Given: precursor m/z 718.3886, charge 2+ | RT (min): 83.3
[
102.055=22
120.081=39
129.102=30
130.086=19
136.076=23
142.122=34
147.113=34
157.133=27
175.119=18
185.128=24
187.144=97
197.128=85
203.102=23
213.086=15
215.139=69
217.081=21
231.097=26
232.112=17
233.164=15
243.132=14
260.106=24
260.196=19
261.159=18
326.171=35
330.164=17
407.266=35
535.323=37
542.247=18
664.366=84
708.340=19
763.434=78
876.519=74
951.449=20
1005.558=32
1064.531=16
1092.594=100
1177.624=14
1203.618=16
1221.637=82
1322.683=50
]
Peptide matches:
1) ITESELVEQFLK (99%)
Formula: C65H106N14O22
Mass error: +1.4 ppm
Intensity explained: 84%
Backbone bonds with an ion: 11 of 11
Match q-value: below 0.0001
Order not shown by the fragments: none
Peak labels: y9+ (1092.594); a2+ (187.144); b2-H2O+ (197.128); y5+ (664.366); y10+ (1221.637); y6+ (763.434); y7+ (876.519); b2+ (215.139); y11+ (1322.683); imm(F) (120.081); y4+ (535.323); b3-H2O+ (326.171); y3+ (407.266); y1+ (147.113); y8+ (1005.558); y1-H2O+ (129.102); int. TE (231.097); int. TE-CO (203.102); imm(E) (102.055); int. ES (217.081); y1-NH3+ (130.086); y2+ (260.196); int. FL (261.159); b5-H2O+ (542.247); int. SEL (330.164); y10-H2O+ (1203.618); int. FL-CO (233.164); int. TE-H2O (213.086); int. EL (243.132)

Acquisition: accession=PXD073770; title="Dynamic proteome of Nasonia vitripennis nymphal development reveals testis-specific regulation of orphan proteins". Sample: Nasonia vitripennis. The digesting enzyme was trypsin. The measurements were made on Q Exactive HF.